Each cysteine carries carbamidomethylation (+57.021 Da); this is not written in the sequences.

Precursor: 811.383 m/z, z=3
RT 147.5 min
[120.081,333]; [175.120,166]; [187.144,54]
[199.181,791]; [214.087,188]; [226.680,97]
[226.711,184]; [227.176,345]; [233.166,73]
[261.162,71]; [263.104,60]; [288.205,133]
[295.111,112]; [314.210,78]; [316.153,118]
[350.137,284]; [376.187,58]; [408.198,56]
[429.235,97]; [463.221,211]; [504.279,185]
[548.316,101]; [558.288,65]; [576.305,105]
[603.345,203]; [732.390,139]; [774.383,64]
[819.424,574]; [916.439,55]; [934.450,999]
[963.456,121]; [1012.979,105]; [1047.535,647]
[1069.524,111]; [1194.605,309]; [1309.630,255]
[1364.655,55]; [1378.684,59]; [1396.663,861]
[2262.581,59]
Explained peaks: no ion series assigned
Proposed peptide: unassigned
Precursor neutral mass: 2431.127 Da

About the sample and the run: Organism of origin: Homo sapiens. Experimental condition: strain: HEK293T; material: nuclear extract; extract: pull-down with biotinylated G4-containing core promoter DNA; treatment: TMPyP4; dose: 20 µM. Protease used: trypsin. Fragment spectra were generated by HCD and measured on Orbitrap Exploris 480.